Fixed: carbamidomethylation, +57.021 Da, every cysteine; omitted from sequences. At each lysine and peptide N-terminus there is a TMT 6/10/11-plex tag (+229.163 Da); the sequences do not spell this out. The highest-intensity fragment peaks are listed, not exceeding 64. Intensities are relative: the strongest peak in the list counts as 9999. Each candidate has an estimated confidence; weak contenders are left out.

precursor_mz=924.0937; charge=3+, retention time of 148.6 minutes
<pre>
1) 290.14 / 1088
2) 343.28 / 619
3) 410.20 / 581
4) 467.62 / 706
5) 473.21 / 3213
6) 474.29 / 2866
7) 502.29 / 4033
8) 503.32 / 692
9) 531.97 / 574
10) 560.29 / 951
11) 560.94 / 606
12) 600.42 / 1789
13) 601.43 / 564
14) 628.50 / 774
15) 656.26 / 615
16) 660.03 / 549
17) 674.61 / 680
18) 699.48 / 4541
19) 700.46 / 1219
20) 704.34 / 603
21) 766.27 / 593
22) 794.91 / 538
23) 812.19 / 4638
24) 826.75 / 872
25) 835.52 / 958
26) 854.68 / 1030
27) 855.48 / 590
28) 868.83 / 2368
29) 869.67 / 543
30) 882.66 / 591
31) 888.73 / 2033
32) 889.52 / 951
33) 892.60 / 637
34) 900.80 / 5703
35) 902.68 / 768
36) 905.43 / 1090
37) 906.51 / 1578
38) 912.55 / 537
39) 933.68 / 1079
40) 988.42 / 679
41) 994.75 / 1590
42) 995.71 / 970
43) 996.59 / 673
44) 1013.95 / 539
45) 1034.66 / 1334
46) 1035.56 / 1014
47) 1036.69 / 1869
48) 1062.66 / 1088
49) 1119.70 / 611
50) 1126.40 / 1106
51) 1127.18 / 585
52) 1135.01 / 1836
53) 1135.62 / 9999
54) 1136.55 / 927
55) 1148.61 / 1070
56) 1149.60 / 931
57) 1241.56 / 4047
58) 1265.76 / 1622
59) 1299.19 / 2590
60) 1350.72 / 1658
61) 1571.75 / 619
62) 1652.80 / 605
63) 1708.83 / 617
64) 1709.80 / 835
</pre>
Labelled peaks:
- 290.14: y(2)+
- 502.29: y(4)+
- 704.34: y(6)+
- 1148.61: y(9)+
- 826.75: y(13)++
- 1708.83: y(14)+
- 854.68: y(14)++
- 1036.69: y(17)++
- 343.28: b(1)+
- 600.42: b(3)+
- 699.48: b(4)+
- 933.68: b(6)+
- 467.62: b(6)++
- 1062.66: b(7)+
- 531.97: b(7)++
- 1119.70: b(8)+
- 560.29: b(8)++
- 674.61: b(10)++
- 812.19: b(12)++
- 868.83: b(13)++
- 1135.01: b(17)++
- 1241.56: b(19)++
- 905.43: y(7)-NH3+
- 1126.40: b(17)-H2O++ or b(17)-NH3++
- 503.32: y(4)+ iso1
- 601.43: b(3)+ iso1
- 700.46: b(4)+ iso1
- 1149.60: y(9)+ iso1
Ranked matches:
  LQEVPHEGPMCDLLW(+31.99)SDPDDR	highly likely
Modified residues: dioxidation on W15
Formula: C115[13C]4H181N30[15N]O41S2
Monoisotopic mass: 2769.2577 Da
Bond coverage: 12 of 20
Measured neutral mass: 2769.259 Da
Stretches of unproven order: Q2-E3, P5-H6, P9-M10, C11-D12, L14-W15, S16-D17, P18-D19, D20-R21

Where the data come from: Origin (species): Homo sapiens. Sample conditions: run type: fraction series; strain: Jurkat; material: cells; health: T-cell acute lymphoblastic leukemia cell line; time: 4 hours; tmt channels: vehicle (DMSO) x3, ALV1 1 µM, ALV2 1 µM; fraction: 17. Proteolytic enzyme: trypsin. Recorded with CID fragmentation (instrument: Orbitrap Fusion Lumos). Fragment m/z values are accurate only to about 0.5.